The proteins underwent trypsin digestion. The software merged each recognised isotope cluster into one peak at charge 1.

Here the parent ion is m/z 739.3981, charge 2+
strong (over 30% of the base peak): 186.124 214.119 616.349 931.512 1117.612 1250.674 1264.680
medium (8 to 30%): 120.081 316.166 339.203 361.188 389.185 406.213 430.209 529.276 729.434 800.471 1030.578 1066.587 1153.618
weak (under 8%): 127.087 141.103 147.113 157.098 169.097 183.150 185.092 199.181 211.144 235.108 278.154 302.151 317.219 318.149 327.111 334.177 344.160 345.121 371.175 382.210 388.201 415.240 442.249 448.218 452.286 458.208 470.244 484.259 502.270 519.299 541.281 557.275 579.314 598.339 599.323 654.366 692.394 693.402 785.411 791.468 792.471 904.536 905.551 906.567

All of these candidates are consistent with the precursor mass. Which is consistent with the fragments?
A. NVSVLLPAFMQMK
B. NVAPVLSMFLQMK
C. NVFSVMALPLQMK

Which one? C, NVFSVMALPLQMK. b and y ions that find a matching peak: 5 for A, 7 for B and 14 for C.

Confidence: 0.99
Peak annotations:
120.081  imm(F)
147.113  y1
183.150  int(LP-CO)
186.124  a2
211.144  int(LP)
214.119  b2
235.108  int(FS)
278.154  y2
316.166  int(VFS-H2O)
318.149  int(SVM)
334.177  int(VFS)
339.203  int(PLQ)
344.160  b3-NH3
361.188  b3
388.201  y3-H2O
389.185  y3-NH3
406.213  y3
415.240  int(VMAL)
430.209  b4-H2O
448.218  b4
452.286  int(LPLQ)
470.244  int(PLQM)
502.270  y4-NH3
519.299  y4
529.276  b5-H2O
599.323  y5-NH3
616.349  y5
729.434  y6
800.471  y7
931.512  y8
1030.578  y9
1117.612  y10
1264.680  y11